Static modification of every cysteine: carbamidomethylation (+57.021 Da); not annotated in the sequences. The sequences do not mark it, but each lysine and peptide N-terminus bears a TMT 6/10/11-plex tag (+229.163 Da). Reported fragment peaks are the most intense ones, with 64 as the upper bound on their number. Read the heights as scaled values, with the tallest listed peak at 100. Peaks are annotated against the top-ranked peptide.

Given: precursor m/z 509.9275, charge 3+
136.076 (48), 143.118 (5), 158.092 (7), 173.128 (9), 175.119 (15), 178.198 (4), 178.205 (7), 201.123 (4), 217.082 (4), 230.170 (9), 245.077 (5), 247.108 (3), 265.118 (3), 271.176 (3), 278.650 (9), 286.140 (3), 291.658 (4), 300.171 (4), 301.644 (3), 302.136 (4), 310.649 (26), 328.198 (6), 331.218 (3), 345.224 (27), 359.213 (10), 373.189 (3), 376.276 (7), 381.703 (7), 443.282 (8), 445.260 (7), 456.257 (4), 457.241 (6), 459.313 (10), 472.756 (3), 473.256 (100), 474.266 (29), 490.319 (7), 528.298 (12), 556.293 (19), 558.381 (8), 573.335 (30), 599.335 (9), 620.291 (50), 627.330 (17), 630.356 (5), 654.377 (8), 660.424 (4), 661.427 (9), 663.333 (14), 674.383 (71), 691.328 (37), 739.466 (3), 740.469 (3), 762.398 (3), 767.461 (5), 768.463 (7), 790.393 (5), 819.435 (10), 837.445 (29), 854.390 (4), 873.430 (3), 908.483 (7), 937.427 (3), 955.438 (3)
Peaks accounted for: [(175.119, "y1 +R"), (345.224, "y3 +GI"), (474.266, "y4 +E"), (573.335, "y5 +V"), (674.383, "y6 +T"), (837.445, "y7 +Y"), (908.483, "y8 +A"), (359.213, "b1 +E"), (473.256, "b2 +N"), (620.291, "b3 +M[+15.9949]"), (691.328, "b4 +A"), (854.390, "b5 +Y"), (955.438, "b6 +T"), (158.092, "y1-NH3"), (271.176, "y2-NH3"), (328.198, "y3-NH3"), (456.257, "y4-H2O"), (457.241, "y4-NH3"), (819.435, "y7-H2O"), (556.293, "b3-CH4SO"), (627.330, "b4-CH4SO"), (790.393, "b5-CH4SO"), (937.427, "b6-H2O"), (331.218, "a1"), (445.260, "a2"), (663.333, "a4"), (173.128, "internal TV-CO"), (201.123, "internal TV"), (247.108, "internal YT-H2O"), (265.118, "internal YT"), (286.140, "internal VEG"), (136.076, "imm(Y)"), (230.170, "cleaved tag")]
Possible identities:
- ENM[+15.9949]AYTVEGIR | high, 99%
Mods: oxidation on M3
Elemental formula: C62[13C]4H107N16[15N]O22S
Calculated monoisotopic mass: 1526.7602 Da
Bonds covered: 9 of 10
Protein match: Cytochrome b-c1 complex subunit 2, mitochondrial (Uqcrc2, Q9DB77)
Location: 117-127
Taxon: Mus musculus
Observed mass: 1526.761 Da

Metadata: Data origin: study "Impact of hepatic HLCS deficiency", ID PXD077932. This one is from Mus musculus. The sample: run type: fraction series; material: liver; genotype: Hlcs floxed; time: 24 h fasted; tmt mix: eGFP-injected control and iCre-injected Hlcs liver knockout; fraction: 9. Digestion enzyme: trypsin. Acquired on Orbitrap Fusion Lumos with HCD.